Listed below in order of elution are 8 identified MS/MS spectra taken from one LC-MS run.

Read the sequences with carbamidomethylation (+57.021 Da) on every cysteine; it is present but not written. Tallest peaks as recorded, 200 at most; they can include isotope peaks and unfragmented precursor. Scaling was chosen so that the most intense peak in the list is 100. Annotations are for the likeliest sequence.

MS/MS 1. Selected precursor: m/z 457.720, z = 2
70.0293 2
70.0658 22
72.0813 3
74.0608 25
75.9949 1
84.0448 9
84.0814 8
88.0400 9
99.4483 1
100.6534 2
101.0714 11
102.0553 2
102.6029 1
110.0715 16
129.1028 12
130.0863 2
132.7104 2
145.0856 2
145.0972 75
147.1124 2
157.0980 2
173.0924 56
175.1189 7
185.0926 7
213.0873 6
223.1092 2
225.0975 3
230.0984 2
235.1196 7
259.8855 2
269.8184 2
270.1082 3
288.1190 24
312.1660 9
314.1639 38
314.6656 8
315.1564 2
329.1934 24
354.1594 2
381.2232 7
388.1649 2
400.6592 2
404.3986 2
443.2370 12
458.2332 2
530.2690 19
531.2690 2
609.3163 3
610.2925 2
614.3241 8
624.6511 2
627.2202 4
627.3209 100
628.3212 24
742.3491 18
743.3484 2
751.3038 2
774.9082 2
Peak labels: 175.1189 is y1 +R | 329.1934 is y3 +PG | 443.2370 is y4 +N | 530.2690 is y5 +S | 627.3209 is y6 +P | 314.1639 is y6^2 | 742.3491 is y7 +D | 173.0924 is b2 +TA | 288.1190 is b3 +D | 312.1660 is y3-17 | 609.3163 is y6-18 | 610.2925 is y6-17 | 270.1082 is b3-18 | 74.0608 is a1 | 145.0972 is a2 | 157.0980 is PS-28 internal | 185.0926 is PS internal | 213.0873 is DP internal | 70.0658 is immonium P | 88.0400 is immonium D | 314.6656 is y6^2 isotope | 531.2690 is y5 isotope | 628.3212 is y6 isotope | 743.3484 is y7 isotope
Best candidate: TADPSNPGR (confident)

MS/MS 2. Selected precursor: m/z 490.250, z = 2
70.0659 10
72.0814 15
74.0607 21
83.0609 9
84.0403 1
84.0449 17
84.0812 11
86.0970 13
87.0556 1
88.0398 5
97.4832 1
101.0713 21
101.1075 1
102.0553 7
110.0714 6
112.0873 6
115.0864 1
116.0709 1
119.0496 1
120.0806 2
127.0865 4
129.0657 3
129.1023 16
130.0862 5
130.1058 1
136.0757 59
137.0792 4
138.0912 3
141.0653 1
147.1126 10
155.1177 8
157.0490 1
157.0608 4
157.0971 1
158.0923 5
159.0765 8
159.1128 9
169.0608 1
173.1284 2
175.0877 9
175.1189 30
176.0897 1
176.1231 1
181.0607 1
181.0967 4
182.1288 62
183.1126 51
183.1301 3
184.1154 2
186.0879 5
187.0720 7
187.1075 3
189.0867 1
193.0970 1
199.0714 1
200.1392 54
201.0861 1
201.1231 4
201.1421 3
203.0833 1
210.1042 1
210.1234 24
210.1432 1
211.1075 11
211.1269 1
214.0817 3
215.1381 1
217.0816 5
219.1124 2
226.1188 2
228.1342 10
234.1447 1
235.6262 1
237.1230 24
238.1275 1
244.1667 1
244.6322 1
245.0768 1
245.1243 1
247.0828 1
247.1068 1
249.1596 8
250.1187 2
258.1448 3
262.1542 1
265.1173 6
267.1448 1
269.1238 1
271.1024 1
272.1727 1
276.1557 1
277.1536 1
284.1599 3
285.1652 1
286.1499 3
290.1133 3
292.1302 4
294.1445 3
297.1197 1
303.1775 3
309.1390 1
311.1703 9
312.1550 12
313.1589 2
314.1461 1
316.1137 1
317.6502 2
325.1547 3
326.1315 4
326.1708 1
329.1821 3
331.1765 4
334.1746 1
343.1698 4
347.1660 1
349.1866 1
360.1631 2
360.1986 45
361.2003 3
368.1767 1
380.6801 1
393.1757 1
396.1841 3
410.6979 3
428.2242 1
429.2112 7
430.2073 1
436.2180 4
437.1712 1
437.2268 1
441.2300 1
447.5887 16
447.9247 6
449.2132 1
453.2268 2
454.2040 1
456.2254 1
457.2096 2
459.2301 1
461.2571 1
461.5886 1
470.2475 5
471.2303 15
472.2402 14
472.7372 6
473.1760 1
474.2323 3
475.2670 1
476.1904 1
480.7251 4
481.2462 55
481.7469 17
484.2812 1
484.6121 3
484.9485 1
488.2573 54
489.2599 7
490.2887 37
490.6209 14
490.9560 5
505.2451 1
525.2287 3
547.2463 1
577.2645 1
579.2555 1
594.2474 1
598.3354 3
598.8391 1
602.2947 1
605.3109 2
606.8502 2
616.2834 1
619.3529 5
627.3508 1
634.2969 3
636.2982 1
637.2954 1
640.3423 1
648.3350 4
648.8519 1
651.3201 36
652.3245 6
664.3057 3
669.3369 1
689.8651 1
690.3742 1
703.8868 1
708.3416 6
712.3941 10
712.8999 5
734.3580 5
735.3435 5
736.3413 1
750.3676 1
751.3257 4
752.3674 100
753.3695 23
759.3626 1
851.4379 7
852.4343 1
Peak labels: 175.1189 is y1 +R | 303.1775 is y2 +Q | 360.1986 is y3 +G | 488.2573 is y4 +Q | 244.6322 is y4^2 | 651.3201 is y5 +Y | 752.3674 is y6 +T | 851.4379 is y7 +V | 228.1342 is b2 +QV | 329.1821 is b3 +T | 158.0923 is y1-17 | 285.1652 is y2-18 | 286.1499 is y2-17 | 343.1698 is y3-17 | 470.2475 is y4-18 | 471.2303 is y4-17 | 634.2969 is y5-17 | 317.6502 is y5-17^2 | 734.3580 is y6-18 | 735.3435 is y6-17 | 368.1767 is y6-17^2 | 210.1234 is b2-18 | 211.1075 is b2-17 | 311.1703 is b3-18 | 312.1550 is b3-17 | 474.2323 is b4-18 | 602.2947 is b5-18 | 101.0713 is a1 | 200.1392 is a2 | 481.2462 is parent-18^2 | 173.1284 is VT-28 internal | 183.1126 is VT-18 internal | 186.0879 is QG internal | 201.1231 is VT internal | 237.1230 is TY-28 internal | 247.1068 is TY-18 internal | 265.1173 is TY internal | 292.1302 is YQ internal | 314.1461 is QGQ internal | 393.1757 is TYQ internal | 72.0814 is immonium V | 74.0607 is immonium T | 84.0449 is immonium Q-17 | 112.0873 is immonium R-17 | 136.0757 is immonium Y | 137.0792 is immonium Y isotope | 176.1231 is y1 isotope | 184.1154 is VT-18 internal isotope | 201.1421 is a2 isotope | 211.1269 is b2-18 isotope | 238.1275 is TY-28 internal isotope | 313.1589 is b3-17 isotope | 361.2003 is y3 isotope | 481.7469 is parent-18^2 isotope | 489.2599 is y4 isotope | 652.3245 is y5 isotope | 736.3413 is y6-17 isotope | 753.3695 is y6 isotope | 852.4343 is y7 isotope
Best candidate: QVTYQGQR (confident)

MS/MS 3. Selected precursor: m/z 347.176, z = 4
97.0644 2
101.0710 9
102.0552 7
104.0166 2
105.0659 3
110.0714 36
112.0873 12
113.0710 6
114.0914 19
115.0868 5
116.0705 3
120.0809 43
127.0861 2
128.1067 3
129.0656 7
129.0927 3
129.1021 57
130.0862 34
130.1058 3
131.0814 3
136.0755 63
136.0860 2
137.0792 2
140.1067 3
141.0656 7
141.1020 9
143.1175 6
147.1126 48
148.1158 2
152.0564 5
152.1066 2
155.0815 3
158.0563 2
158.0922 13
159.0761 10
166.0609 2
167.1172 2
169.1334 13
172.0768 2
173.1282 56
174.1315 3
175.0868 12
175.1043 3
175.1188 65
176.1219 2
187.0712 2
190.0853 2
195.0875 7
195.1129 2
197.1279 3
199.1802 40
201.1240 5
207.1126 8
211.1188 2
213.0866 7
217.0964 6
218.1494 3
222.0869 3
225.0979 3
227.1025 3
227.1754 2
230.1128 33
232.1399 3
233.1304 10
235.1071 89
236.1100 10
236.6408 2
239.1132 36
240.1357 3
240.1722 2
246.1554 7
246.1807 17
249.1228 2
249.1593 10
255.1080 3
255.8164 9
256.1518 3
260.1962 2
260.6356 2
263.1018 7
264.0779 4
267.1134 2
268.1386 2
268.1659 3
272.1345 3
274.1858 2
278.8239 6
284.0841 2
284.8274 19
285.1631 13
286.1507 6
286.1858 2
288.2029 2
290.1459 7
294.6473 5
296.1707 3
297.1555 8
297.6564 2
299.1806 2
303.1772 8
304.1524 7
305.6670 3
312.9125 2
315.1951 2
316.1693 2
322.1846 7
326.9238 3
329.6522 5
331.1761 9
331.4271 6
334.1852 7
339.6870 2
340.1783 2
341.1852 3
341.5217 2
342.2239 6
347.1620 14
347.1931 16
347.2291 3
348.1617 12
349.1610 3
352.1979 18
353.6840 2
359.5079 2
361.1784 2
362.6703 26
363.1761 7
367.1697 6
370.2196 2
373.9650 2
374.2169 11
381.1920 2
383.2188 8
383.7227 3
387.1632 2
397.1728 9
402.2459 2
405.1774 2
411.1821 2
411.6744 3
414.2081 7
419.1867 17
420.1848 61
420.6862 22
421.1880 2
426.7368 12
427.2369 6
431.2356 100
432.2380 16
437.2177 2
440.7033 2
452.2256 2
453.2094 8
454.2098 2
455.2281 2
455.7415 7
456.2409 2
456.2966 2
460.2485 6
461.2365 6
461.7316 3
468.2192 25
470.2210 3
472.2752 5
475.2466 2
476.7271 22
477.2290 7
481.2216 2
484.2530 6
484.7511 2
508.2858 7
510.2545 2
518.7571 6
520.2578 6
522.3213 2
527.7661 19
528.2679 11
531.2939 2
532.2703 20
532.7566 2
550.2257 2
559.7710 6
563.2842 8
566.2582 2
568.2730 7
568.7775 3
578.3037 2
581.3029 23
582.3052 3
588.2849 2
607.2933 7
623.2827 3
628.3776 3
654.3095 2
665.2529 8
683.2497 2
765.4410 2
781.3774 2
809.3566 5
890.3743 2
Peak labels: 147.1126 is y1 +K | 246.1807 is y2 +V | 472.2752 is y4 +PE | 236.6408 is y4^2 | 628.3776 is y5 +R | 765.4410 is y6 +H | 383.2188 is y6^2 | 255.8164 is y6^3 | 426.7368 is y7^2 +S | 284.8274 is y7^3 | 484.2530 is y8^2 +D | 527.7661 is y9^2 +S | 563.2842 is y10^2 +A | 129.1021 is y1-18 | 130.0862 is y1-17 | 374.2169 is y6-18^2 | 475.2466 is y8-18^2 | 518.7571 is y9-18^2 | 197.1279 is b2-64 | 268.1659 is b3-64 | 470.2210 is b5-64 | 233.1304 is a2 | 331.1761 is parent-64^4 | 102.0552 is immonium E | 110.0714 is immonium H | 112.0873 is immonium R-17 | 130.1058 is y1-18 isotope | 148.1158 is y1 isotope | 256.1518 is y6^3 isotope | 285.1631 is y7^3 isotope | 331.4271 is parent-64^4 isotope | 383.7227 is y6^2 isotope | 427.2369 is y7^2 isotope | 484.7511 is y8^2 isotope | 528.2679 is y9^2 isotope
Best candidate: M(ox)IASDSHRPEVK (confident)

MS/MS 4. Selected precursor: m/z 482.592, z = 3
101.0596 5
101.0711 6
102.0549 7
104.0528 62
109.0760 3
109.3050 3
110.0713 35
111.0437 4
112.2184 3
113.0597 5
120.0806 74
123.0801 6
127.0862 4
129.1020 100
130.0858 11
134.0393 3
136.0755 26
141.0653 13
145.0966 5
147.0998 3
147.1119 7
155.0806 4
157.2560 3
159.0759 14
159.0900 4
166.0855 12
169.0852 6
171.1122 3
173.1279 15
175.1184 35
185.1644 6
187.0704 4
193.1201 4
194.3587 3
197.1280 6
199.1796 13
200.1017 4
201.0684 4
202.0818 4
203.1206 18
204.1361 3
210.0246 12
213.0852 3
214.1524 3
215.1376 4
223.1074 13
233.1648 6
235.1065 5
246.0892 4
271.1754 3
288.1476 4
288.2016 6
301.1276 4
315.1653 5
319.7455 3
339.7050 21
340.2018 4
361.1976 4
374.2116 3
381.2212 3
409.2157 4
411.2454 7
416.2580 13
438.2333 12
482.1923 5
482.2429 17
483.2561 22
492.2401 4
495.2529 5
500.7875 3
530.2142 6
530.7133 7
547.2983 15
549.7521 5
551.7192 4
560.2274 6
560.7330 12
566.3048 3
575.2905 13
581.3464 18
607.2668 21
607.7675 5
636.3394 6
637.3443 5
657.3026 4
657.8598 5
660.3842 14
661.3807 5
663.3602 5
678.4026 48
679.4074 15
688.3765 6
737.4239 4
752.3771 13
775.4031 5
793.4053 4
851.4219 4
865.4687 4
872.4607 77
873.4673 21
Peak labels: 175.1184 is y1 +R | 288.2016 is y2 +L | 416.2580 is y3 +Q | 547.2983 is y4 +M | 660.3842 is y5 +L | 775.4031 is y6 +D | 872.4607 is y7 +P | 500.7875 is y8^2 +K | 657.8598 is y11^2 +NSL | 246.0892 is b2 +MN | 271.1754 is y2-17 | 315.1653 is NSL internal | 101.0711 is immonium Q | 104.0528 is immonium M | 873.4673 is y7 isotope
Best candidate: MNSLKPDLMQLR (confident)

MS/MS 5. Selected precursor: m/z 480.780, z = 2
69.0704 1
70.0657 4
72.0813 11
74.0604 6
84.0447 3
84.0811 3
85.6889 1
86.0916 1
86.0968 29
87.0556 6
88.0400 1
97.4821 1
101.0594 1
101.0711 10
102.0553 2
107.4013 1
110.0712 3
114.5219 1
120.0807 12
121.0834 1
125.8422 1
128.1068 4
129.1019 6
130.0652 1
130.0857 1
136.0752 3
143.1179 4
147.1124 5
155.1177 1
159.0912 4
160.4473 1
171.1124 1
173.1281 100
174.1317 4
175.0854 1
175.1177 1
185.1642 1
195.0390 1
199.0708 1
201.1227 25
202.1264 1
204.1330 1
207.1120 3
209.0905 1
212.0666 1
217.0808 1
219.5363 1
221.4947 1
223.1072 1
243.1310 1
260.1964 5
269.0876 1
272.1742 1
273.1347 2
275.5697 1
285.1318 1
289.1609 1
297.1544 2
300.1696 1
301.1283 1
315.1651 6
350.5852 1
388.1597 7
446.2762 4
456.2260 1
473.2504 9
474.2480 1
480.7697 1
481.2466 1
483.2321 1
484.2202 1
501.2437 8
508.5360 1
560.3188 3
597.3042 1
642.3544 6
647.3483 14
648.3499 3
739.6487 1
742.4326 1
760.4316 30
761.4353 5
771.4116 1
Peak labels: 147.1124 is y1 +K | 260.1964 is y2 +I | 446.2762 is y3 +W | 560.3188 is y4 +N | 647.3483 is y5 +S | 760.4316 is y6 +I | 201.1227 is b2 +TV | 129.1019 is y1-18 | 130.0857 is y1-17 | 74.0604 is a1 | 173.1281 is a2 | 272.1742 is WI-28 internal | 273.1347 is NW-28 internal | 297.1544 is ISN-18 internal | 300.1696 is WI internal | 301.1283 is NW internal | 315.1651 is ISN internal | 388.1597 is SNW internal | 501.2437 is ISNW internal | 72.0813 is immonium V | 84.0811 is immonium K-17 | 86.0968 is immonium L/I | 87.0556 is immonium N | 159.0912 is immonium W | 174.1317 is a2 isotope | 202.1264 is b2 isotope | 648.3499 is y5 isotope | 761.4353 is y6 isotope
Best candidate: TVISNWIK (confident)

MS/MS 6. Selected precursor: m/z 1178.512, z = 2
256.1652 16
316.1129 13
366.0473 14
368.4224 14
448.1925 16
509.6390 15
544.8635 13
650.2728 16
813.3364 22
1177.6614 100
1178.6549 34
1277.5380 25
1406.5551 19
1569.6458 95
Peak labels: 650.2728 is y5 | 813.3364 is y6 +Y | 1277.5380 is y10 | 1406.5551 is y11 +E | 1569.6458 is y12 +Y | 256.1652 is b3 +ALA | 316.1129 is AED internal
Best candidate: ALAEDSTVYEYDSVYDEMQK (probable)

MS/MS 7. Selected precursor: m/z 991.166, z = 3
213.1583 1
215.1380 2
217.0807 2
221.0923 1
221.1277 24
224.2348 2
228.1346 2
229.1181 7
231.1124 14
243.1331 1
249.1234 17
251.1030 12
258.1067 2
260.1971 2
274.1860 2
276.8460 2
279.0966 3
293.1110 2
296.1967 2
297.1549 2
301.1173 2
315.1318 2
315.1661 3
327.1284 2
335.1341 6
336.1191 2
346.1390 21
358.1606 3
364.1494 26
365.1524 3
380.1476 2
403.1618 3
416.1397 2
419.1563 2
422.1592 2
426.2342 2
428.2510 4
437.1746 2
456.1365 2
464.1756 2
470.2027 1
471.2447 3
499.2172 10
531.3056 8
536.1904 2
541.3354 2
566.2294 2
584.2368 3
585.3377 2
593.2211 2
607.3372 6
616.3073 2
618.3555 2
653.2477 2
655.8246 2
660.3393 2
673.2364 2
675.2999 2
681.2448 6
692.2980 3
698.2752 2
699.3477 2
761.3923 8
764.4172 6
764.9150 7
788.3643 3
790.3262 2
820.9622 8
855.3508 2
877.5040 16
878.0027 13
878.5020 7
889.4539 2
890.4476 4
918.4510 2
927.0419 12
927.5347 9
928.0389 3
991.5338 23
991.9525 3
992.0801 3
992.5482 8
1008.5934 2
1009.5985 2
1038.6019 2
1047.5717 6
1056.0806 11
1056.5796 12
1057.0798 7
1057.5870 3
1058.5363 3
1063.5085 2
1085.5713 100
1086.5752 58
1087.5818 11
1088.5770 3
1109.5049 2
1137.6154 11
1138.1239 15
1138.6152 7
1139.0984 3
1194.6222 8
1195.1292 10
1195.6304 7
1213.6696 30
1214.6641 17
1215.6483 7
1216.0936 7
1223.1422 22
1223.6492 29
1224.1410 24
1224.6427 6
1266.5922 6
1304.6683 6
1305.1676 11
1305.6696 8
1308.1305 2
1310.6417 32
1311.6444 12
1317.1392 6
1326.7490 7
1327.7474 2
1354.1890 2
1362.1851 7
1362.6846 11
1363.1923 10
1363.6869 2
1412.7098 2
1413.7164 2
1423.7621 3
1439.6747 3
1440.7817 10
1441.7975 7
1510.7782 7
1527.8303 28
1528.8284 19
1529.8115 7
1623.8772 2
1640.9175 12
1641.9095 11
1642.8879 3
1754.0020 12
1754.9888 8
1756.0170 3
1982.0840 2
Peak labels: 274.1860 is y2 +VR | 531.3056 is y4 +AW | 660.3393 is y5 +E | 761.3923 is y6 +T | 889.4539 is y7 +Q | 1085.5713 is y9 +PV | 1213.6696 is y10 +K | 607.3372 is y10^2 | 1326.7490 is y11 +I | 1440.7817 is y12 +N | 1527.8303 is y13 +S | 764.4172 is y13^2 | 1640.9175 is y14 +L | 820.9622 is y14^2 | 1754.0020 is y15 +L | 877.5040 is y15^2 | 927.0419 is y16^2 +V | 1982.0840 is y17 +E | 1056.0806 is y18^2 +E | 1137.6154 is y19^2 +Y | 1194.6222 is y20^2 +N | 1223.1422 is y21^2 +G | 1304.6683 is y22^2 +Y | 1362.1851 is y23^2 +D | 1412.7098 is y24^2 +T | 249.1234 is b2 +FT | 364.1494 is b3 +D | 584.2368 is b5 +YG | 698.2752 is b6 +N | 1423.7621 is y12-17 | 1510.7782 is y13-17 | 1623.8772 is y14-17 | 1047.5717 is y18-17^2 | 231.1124 is b2-18 | 346.1390 is b3-18 | 566.2294 is b5-18 | 681.2448 is b6-17 | 221.1277 is a2 | 213.1583 is VL internal | 217.0807 is TD internal | 221.0923 is YG internal | 228.1346 is NI internal | 229.1181 is EV internal | 251.1030 is DY-28 internal | 279.0966 is DY internal | 293.1110 is YE internal | 297.1549 is LSN-18 internal | 315.1661 is LSN internal | 335.1341 is YGN internal | 336.1191 is DYG internal | 358.1606 is EEV internal | 380.1476 is TDY internal | 422.1592 is YEE internal | 426.2342 is PVQT internal | 428.2510 is LLSN internal | 464.1756 is GNYE internal | 471.2447 is EEVL internal | 365.1524 is b3 isotope | 764.9150 is y13^2 isotope | 878.0027 is y15^2 isotope | 878.5020 is y15^2 2nd isotope | 1056.5796 is y18^2 isotope | 1057.0798 is y18^2 2nd isotope | 1057.5870 is y18^2 3rd isotope | 1086.5752 is y9 isotope | 1087.5818 is y9 2nd isotope | 1088.5770 is y9 3rd isotope | 1138.1239 is y19^2 isotope | 1195.1292 is y20^2 isotope | 1195.6304 is y20^2 2nd isotope | 1214.6641 is y10 isotope | 1223.6492 is y21^2 isotope | 1224.1410 is y21^2 2nd isotope | 1224.6427 is y21^2 3rd isotope | 1305.1676 is y22^2 isotope | 1305.6696 is y22^2 2nd isotope | 1327.7474 is y11 isotope | 1362.6846 is y23^2 isotope | 1363.1923 is y23^2 2nd isotope | 1363.6869 is y23^2 3rd isotope | 1441.7975 is y12 isotope | 1528.8284 is y13 isotope | 1641.9095 is y14 isotope
Best candidate: FTDYGNYEEVLLSNIKPVQTEAWVR (confident)

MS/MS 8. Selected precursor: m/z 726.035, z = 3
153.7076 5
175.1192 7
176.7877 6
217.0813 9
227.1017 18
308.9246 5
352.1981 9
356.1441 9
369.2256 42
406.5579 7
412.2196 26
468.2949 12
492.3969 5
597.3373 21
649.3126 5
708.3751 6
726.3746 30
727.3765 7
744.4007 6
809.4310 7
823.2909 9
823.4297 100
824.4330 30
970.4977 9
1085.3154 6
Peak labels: 175.1192 is y1 +R | 369.2256 is y3 +PP | 468.2949 is y4 +V | 597.3373 is y5 +E | 823.4297 is y7 +PE | 412.2196 is y7^2 | 970.4977 is y8 +F | 352.1981 is y3-17 | 708.3751 is y6-18 | 744.4007 is b7-18 | 217.0813 is SE internal | 227.1017 is PE internal | 356.1441 is PEE internal | 824.4330 is y7 isotope
Best candidate: TSLIM(ox)SLVSEEFPEEVPPR (probable)

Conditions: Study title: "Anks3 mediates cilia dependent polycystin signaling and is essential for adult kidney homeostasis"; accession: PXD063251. The sample under study is from Mus musculus. Recorded for this sample: strain: Pkd1 flox/flox; Pax8rtTA; TetOCre; material: primary kidney cell culture; extract: anti-Anks3 immunoprecipitate, 75 kDa gel band. The enzyme used for digestion was trypsin. Note that the instrument was Q Exactive Plus.